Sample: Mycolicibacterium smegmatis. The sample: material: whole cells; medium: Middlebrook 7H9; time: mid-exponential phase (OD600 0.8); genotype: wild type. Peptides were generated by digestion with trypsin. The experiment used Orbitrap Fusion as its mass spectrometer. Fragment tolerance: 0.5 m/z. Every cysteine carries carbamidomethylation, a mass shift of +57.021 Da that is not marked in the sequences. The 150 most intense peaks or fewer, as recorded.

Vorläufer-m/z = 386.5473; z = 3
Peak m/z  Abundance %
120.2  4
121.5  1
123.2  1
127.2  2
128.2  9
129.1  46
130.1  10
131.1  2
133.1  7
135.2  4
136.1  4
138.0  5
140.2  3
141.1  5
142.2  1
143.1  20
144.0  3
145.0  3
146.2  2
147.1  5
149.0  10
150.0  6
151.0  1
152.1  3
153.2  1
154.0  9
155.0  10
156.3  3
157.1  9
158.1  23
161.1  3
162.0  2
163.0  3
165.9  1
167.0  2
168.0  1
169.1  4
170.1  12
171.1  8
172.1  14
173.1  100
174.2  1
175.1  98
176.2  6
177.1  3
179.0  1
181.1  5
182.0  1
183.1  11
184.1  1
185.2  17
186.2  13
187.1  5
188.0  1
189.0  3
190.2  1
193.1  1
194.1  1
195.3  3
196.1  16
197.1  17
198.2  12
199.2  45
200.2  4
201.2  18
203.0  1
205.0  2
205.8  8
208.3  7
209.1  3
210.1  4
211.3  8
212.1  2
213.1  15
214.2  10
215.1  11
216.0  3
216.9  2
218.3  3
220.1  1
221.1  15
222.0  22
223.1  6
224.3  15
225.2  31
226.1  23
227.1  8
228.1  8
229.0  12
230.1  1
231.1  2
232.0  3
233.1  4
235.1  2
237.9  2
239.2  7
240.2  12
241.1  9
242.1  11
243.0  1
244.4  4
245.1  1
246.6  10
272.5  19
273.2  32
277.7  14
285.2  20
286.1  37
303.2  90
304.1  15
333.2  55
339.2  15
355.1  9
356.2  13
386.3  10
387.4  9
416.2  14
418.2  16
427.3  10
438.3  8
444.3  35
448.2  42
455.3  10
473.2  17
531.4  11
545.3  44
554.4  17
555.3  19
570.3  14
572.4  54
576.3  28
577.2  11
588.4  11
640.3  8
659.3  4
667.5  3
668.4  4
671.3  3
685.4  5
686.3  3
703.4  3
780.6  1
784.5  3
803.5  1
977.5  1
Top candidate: KINVDDGIQR
ID confidence: 0.99
PTMs: none; Theoretical neutral mass: 1156.6200 Da; Error: +0.0 ppm; Explained intensity: 24%; Bond coverage: 8 of 9; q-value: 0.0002; Taxon: Mycolicibacterium smegmatis
Peak labels: y(1) = 175.1, y(2) = 303.2, y(3) = 416.2, y(4) = 473.2, y(5) = 588.4, y(6) = 703.4, b(2) = 242.1, b(3) = 356.2, b(5) = 570.3, y(1)-18 = 157.1, y(1)-17 = 158.1, y(2)-18 = 285.2, b(2)-18 = 224.3, b(2)-17 = 225.2, b(3)-17 = 339.2, b(4)-17 = 438.3, b(4) or y(4)-18 = 455.3